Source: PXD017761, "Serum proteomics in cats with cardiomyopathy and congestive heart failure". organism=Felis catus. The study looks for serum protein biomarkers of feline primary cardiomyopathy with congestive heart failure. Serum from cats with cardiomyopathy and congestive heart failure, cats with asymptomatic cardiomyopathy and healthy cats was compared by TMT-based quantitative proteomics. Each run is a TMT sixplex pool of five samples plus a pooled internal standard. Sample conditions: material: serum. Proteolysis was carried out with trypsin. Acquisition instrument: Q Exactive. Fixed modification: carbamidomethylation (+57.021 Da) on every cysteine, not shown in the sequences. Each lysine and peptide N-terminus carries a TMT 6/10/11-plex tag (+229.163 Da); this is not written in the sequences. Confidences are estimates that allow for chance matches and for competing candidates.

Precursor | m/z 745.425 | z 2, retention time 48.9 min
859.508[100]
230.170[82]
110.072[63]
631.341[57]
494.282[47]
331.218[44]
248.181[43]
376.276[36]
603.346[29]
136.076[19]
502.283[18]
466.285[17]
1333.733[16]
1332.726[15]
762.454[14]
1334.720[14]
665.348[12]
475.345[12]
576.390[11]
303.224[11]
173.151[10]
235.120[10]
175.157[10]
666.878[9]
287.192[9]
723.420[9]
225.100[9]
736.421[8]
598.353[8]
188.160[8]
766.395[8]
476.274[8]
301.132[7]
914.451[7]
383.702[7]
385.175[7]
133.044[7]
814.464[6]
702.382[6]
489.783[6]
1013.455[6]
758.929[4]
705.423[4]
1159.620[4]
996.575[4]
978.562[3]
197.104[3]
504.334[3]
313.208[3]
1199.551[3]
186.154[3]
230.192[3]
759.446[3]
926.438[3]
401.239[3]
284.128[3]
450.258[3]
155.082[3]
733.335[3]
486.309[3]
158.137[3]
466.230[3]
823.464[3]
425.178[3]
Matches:
1. TYHPGETVK | 0.99
Mods: only the fixed ones; Explained intensity: 68%; Bonds covered: 7 of 8; From protein: C4a anaphylatoxin (A0ABI7YU38); Protein positions: 684-692; Measured neutral mass: 1488.835 Da; Order taken from the database: G5-E6
What each peak is: 110.072: imm(H), 136.076: imm(Y), 155.082: int. PG, 230.170: whole tag, 235.120: int. HP, 301.132: int. YH, 303.224: a1, 331.218: b1, 376.276: y1, 385.175: int. PGET, 466.285: a2, 475.345: y2, 476.274: b2-H2O, 489.783: y7-H2O^2+, 494.282: b2, 576.390: y3, 603.346: a3, 631.341: b3, 736.421: precursor-H2O^2+, 762.454: y5, 859.508: y6, 914.451: b6, 978.562: y7-H2O, 996.575: y7, 1159.620: y8